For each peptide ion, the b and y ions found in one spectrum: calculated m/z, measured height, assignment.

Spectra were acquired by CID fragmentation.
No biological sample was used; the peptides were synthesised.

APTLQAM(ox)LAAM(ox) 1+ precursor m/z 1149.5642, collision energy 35
383.23 = 1 = b4+
511.29 = 7 = b5+
568.25 = 4 = y5+
582.32 = 5 = b6+
639.28 = 8 = y6+
729.36 = 10 = b7+
767.34 = 6 = y7+
842.44 = 45 = b8+
880.43 = 9 = y8+
913.48 = 85 = b9+
981.47 = 5 = y9+
984.52 = 100 = b10+
1078.53 = 3 = y10+

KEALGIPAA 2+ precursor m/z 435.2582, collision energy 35
258.14 = 92 = y3+
329.18 = 2 = b3+
355.22 = 9 = b7++
371.23 = 3 = y4+
390.73 = 22 = b8++
428.25 = 2 = y5+
442.27 = 5 = b4+
499.29 = 2 = b5+
541.33 = 2 = y6+
612.37 = 100 = y7+
780.46 = 8 = b8+

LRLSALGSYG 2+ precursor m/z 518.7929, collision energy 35
239.10 = 59 = y2+
270.19 = 7 = b2+
326.13 = 7 = y3+
383.16 = 19 = y4+
399.75 = 12 = b8++
470.31 = 10 = b4+
481.28 = 56 = b9++
496.24 = 25 = y5+
541.35 = 22 = b5+
567.28 = 6 = y6+
654.43 = 75 = b6+
711.45 = 22 = b7+
767.39 = 13 = y8+
798.48 = 100 = b8+

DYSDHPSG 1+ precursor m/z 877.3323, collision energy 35
260.12 = 1 = y3+
397.18 = 4 = y4+
512.21 = 2 = y5+
599.24 = 5 = y6+
618.22 = 100 = b5+
715.27 = 9 = b6+
762.31 = 30 = y7+
802.30 = 7 = b7+

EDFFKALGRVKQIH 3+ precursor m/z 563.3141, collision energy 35
199.11 = 1 = y3++
245.08 = 5 = b2+
269.16 = 5 = y2+
392.15 = 5 = b3+
397.22 = 3 = y3+
419.26 = 14 = y7++
475.80 = 22 = y8++
511.32 = 100 = y9++
525.31 = 3 = y4+
532.78 = 3 = b9++
539.21 = 1 = b4+
575.36 = 65 = y10++
624.38 = 5 = y5+
646.36 = 5 = b11++
648.90 = 28 = y11++
710.39 = 10 = b12++
722.43 = 21 = y12++
738.35 = 1 = b6+
766.93 = 71 = b13++
779.95 = 3 = y13++
780.48 = 4 = y6+
837.51 = 1 = y7+
851.43 = 1 = b7+